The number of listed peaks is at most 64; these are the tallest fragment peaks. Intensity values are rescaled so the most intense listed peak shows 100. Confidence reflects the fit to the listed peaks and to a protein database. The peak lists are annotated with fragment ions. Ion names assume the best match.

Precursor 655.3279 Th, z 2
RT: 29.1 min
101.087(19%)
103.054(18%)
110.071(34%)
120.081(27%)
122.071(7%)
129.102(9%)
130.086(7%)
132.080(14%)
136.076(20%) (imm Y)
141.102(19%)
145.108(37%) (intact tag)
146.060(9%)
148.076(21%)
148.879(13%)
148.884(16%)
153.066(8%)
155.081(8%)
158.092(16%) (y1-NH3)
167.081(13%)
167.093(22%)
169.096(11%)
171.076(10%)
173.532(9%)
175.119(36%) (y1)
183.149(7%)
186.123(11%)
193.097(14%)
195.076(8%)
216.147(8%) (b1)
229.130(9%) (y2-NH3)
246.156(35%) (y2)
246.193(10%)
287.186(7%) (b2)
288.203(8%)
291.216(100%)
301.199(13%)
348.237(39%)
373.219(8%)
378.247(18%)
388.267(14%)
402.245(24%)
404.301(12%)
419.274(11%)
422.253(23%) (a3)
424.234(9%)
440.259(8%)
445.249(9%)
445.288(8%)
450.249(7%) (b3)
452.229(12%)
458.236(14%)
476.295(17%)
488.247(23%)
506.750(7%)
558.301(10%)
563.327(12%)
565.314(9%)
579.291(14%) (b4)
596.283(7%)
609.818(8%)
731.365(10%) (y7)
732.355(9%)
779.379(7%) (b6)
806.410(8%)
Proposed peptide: [iTRAQ4plex]-AAYEAELGDAR
Est. probability: 99%
Modified residues: an iTRAQ 4-plex tag on the N-terminus
Molecular formula: C53[13C]3H88N15[15N]O20
Theoretical neutral mass: 1308.6432 Da
Precursor mass error: -1.5 ppm
Cleavages seen: 7 of 10
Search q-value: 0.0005
Organism: Homo sapiens
Stretches of unproven order: A5-E6, L7-D9

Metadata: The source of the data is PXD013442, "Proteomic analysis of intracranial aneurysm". Organism(s): Homo sapiens. Recorded for this sample: material: brain vessel tissue; groups in itraq mix: control and three intracranial aneurysm subgroups (pooled). Proteolysis: trypsin. Precursors were fragmented using HCD; instrument: LTQ Orbitrap.